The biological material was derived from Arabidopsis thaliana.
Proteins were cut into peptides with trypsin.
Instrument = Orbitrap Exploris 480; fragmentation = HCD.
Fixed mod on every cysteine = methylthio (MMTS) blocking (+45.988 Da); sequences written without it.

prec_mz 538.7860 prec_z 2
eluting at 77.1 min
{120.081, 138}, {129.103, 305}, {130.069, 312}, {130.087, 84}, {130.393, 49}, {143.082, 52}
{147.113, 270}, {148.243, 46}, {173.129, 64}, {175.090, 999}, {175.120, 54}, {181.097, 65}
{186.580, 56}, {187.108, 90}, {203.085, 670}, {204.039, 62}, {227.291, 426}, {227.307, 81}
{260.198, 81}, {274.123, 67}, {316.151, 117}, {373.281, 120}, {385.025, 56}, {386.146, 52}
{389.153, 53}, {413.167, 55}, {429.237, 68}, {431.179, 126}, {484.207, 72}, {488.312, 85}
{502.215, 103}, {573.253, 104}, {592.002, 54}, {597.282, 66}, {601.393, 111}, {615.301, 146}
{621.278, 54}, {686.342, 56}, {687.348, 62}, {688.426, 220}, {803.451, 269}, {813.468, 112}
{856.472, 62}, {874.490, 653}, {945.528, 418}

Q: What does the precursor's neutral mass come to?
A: Neutral mass: 1075.557 Da; formula: (m/z − 1.00728) × 2.

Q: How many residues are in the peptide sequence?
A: Length: 10 residues.

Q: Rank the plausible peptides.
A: MAADSLDLLK (prob. 99%)

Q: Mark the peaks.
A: 147.113 (y1); 260.198 (y2); 373.281 (y3); 488.312 (y4); 601.393 (y5); 688.426 (y6); 803.451 (y7); 874.490 (y8); 945.528 (y9); 203.085 (b2); 274.123 (b3); 389.153 (b4); 129.103 (y1-H2O); 130.087 (y1-NH3); 856.472 (y8-H2O); 429.237 (y8-NH3++); 175.090 (a2); 143.082 (internal-AA); 316.151 (internal-DSL); 431.179 (internal-DSLD)

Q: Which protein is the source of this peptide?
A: ATP phosphoribosyltransferase 2, chloroplastic (HISN1B, Q8GSJ1), residues 90 to 99; number of other genes with the same peptide: 3.

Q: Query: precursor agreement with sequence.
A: From the calculated m/z, 538.7864, an error of -0.8 ppm follows.

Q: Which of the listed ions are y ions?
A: y1, y2, y3, y4, y5, y6, y7, y8 and y9.

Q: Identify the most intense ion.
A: The signal at m/z 175.090 corresponds to a2, namely the first 2 residues (MA), charge 1+, minus CO.